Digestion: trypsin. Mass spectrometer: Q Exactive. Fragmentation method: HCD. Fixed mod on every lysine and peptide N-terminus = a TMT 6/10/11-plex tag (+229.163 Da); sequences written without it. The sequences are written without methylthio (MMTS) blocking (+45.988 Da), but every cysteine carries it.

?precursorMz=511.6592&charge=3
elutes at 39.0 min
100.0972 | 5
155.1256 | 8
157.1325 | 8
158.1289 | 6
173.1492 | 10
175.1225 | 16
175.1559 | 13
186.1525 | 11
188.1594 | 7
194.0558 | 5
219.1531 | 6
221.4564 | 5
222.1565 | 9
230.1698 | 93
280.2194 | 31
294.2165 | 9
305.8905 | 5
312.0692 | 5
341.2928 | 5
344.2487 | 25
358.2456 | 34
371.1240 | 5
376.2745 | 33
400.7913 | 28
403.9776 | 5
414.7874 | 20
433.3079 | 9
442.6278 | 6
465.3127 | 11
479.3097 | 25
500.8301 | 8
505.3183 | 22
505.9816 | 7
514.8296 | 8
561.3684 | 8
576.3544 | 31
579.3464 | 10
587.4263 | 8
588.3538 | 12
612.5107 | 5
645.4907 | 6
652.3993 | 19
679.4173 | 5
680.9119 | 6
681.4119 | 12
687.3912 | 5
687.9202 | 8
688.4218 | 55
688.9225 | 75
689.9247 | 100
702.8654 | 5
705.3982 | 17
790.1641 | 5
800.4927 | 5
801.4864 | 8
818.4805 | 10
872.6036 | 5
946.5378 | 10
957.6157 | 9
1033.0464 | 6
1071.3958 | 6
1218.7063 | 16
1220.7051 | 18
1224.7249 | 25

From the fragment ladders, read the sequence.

The precursor m/z of 511.6592 at charge 3+ translates to a neutral mass of 1531.956 Da.

Stepping through the y ions from the C-terminus, beginning from water plus a proton (19.018):
y1 376.2745: +357.2567 = K(+229.16)
y2 505.3183: +129.0438 = E
y3 576.3544: +71.0361 = A
y4 705.3982: +129.0438 = E
y5 818.4805: +113.0823 = L/I
y6 946.5378: +128.0573 = Q
How far from the last y ion to MH+? 586.43 = K(+229.16) with the terminal +229.16

b ladder as read from the N-terminus, with a proton (1.007) as the base:
b1 587.4263: +586.4190 = K(+229.16) with the terminal +229.16
b 957.6157: +370.1894 = a gap of unknown composition
What is left from the last b ion to MH+ less water: 557.34 = a gap of unknown composition

The peptide in the match is KQLEAEK, at 1531.954 Da by calculation. Note that the steps do not separate L from I.

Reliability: 99%
Assigned peaks:
m/z 376.2745: y(1) +K
m/z 505.3183: y(2) +E
m/z 576.3544: y(3) +A
m/z 705.3982: y(4) +E
m/z 818.4805: y(5) +L
m/z 946.5378: y(6) +Q
m/z 587.4263: b(1) +K
m/z 294.2165: b(1)²⁺
m/z 358.2456: b(2)²⁺ +Q
m/z 414.7874: b(3)²⁺ +L
m/z 957.6157: b(4) +E
m/z 479.3097: b(4)²⁺
m/z 514.8296: b(5)²⁺ +A
m/z 579.3464: b(6)²⁺ +E
m/z 687.3912: y(4)-H2O
m/z 505.9816: precursor-NH3³⁺
m/z 230.1698: whole tag